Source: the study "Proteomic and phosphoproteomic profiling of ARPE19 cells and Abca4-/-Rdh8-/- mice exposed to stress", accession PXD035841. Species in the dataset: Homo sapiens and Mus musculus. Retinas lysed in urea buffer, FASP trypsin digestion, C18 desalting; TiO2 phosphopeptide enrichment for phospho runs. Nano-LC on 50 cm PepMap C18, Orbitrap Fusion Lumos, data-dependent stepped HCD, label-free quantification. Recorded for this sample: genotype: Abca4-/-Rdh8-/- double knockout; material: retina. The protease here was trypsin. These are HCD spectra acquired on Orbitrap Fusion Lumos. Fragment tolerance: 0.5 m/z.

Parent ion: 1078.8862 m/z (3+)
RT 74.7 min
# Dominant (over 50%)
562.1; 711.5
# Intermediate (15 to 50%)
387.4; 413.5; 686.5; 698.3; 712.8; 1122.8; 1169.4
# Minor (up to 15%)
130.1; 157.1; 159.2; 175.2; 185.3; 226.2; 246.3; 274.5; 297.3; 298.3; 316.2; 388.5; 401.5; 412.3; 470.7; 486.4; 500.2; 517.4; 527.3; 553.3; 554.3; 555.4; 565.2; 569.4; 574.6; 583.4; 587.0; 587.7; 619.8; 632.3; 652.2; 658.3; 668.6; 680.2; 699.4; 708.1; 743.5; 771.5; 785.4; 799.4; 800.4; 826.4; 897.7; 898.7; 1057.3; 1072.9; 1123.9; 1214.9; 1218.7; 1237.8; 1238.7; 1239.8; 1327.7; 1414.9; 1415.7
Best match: KEEEAVLVGGEWSPSLDGLDPQADPQVLVR isolated at M+1 (0.80); KEEEAVLVGGEWSPSLDGLDPQ[Deamidated]ADPQVLVR (0.05)
Neutral mass: 3233.637 Da (M+1 peak)
Ions assigned (best match):
157.1  y1-H2O
159.2  immonium W
175.2  y1
274.5  y2
387.4  y3 or b3
486.4  y4
562.1  y10^2
569.4  b5-H2O
619.8  y11^2
686.5  b6
708.1  b13^2
711.5  y6
799.4  b7
800.4  b7 isotope
897.7  y8
1122.8  y10
1123.9  y10 isotope
1169.4  b22^2
1237.8  y11
1327.7  b12
1414.9  b13
1415.7  b13 isotope